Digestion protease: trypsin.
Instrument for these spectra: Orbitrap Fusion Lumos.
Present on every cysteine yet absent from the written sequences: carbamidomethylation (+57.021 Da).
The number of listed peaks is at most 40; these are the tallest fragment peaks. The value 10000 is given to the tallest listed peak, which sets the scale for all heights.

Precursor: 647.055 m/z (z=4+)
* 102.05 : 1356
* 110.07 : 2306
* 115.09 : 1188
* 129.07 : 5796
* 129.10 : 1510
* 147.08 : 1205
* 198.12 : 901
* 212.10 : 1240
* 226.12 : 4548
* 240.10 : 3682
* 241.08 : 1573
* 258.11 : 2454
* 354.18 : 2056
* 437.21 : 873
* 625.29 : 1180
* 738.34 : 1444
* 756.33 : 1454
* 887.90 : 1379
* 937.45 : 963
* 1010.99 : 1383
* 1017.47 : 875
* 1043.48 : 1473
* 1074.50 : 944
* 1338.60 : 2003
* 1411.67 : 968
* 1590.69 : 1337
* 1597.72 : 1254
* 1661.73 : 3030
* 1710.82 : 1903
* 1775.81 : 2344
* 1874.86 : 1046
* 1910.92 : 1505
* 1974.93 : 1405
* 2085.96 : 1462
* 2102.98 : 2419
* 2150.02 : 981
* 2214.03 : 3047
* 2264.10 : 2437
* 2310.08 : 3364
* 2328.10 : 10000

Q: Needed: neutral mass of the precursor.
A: Using (m/z − 1.00728) × 4, the mass is 2584.191 Da.

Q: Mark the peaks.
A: [(2328.10, "y(21)"), (226.12, "int. QP"), (240.10, "b(2)-H2O"), (2310.08, "y(21)-H2O"), (2214.03, "y(20)-NH3"), (1661.73, "y(15)"), (258.11, "b(2)"), (2264.10, "y(21)-CH4SO"), (2102.98, "y(19)"), (110.07, "Imm-H"), (354.18, "int. QPQ"), (1338.60, "y(12)"), (1710.82, "y(16)-CH4SO"), (241.08, "b(2)-NH3"), (129.10, "y(1)-H2O"), (1910.92, "y(18)-CH4SO"), (1043.48, "y(19)-NH3²⁺"), (2085.96, "y(19)-NH3"), (756.33, "y(6)"), (738.34, "y(13)²⁺"), (1974.93, "y(18)"), (887.90, "y(16)²⁺"), (102.05, "a(1)"), (1590.69, "y(14)"), (1597.72, "y(15)-CH4SO"), (625.29, "y(5)"), (937.45, "y(17)²⁺"), (198.12, "int. QP-CO"), (437.21, "int. IADH")]

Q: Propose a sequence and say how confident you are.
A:
#1 EQPQQTVIADHSLSASHMETTM[Oxidation]K | 98%

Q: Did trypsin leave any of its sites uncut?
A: No.

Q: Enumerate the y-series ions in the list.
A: y5, y6, y12, y13, y14, y15, y16, y17, y18, y19 and y21.

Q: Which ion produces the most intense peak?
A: The ion at m/z 2328.10 is y(21), corresponding to the last 21 residues (PQQTVIADHSLSASHMETTMK), charge 1+.

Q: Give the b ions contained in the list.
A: b2.